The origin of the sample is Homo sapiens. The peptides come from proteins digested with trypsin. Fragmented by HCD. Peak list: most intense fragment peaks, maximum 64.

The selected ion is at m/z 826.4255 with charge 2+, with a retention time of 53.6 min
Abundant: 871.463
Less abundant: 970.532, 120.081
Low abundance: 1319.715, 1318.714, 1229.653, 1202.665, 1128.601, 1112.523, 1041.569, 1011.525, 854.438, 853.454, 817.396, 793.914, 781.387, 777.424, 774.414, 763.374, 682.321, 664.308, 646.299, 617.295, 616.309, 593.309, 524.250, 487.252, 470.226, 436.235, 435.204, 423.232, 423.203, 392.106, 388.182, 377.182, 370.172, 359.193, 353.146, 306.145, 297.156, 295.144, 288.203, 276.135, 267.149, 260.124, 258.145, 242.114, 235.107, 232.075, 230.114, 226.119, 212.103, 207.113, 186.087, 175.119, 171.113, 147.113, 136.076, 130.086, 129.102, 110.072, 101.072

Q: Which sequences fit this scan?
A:
1. FFQTSAVPPGTSLSGR, secure

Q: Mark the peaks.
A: [(175.119, "y1"), (774.414, "y8"), (871.463, "y9"), (436.235, "y9++"), (970.532, "y10"), (1041.569, "y11"), (1128.601, "y12"), (1229.653, "y13"), (295.144, "b2"), (423.203, "b3"), (524.250, "b4"), (682.321, "b6"), (781.387, "b7"), (853.454, "y9-H2O"), (854.438, "y9-NH3"), (664.308, "b6-H2O"), (763.374, "b7-H2O"), (267.149, "a2"), (171.113, "int AV"), (212.103, "int QT-H2O"), (230.114, "int QT"), (242.114, "int TSA-H2O"), (258.145, "int SAV"), (260.124, "int TSA"), (276.135, "int FQ"), (359.193, "int TSAV"), (377.182, "int FQT"), (388.182, "int QTSA"), (101.072, "imm(Q)"), (120.081, "imm(F)")]